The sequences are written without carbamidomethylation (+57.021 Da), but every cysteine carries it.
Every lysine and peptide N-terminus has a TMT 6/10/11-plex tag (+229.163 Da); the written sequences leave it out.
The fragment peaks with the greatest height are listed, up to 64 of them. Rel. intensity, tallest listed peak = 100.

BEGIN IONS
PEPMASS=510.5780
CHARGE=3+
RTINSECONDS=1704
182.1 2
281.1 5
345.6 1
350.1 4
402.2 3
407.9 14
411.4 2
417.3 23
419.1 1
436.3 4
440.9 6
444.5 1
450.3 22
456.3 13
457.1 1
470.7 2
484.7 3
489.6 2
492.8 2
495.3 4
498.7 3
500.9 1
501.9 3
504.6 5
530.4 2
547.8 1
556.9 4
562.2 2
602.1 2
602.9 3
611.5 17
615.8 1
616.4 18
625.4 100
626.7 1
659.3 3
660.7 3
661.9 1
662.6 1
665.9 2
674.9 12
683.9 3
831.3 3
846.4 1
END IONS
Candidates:
1. TAQEGDHGSHVY | very high
Modifications: only the fixed ones
Molecular formula: C62[13C]4H97N18[15N]O23
Mass error: +0.8 ppm
Backbone bonds with an ion: 8 of 11
Neutral mass: 1528.712 Da
Specificity: one end was not made by the enzyme
Stretches of unproven order: T1-A2, Q3-E4, G8-S9
Peak identities: 625.4: b10++; 417.3: b10+++; 450.3: b11+++; 616.4: b10-H2O++; 407.9: y7++; 674.9: b11++; 281.1: y2; 436.3: y8++; 350.1: y6++; 556.9: b9++; 659.3: b4; 831.3: b6; 484.7: b7++; 402.2: b2

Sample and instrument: Sample species: Homo sapiens. Recorded for this sample: material: bronchoalveolar lavage fluid supernatant; mixed groups: active TB pretreatment and end of treatment in one TMT set; extract: albumin and IgG depleted, C18 StageTip fractionated peptides; fraction: fraction 2. Proteins were subjected to digestion with trypsin. Peptides were fragmented with CID and the spectra were recorded on Orbitrap Fusion Lumos. Fragment tolerance: 0.5 m/z.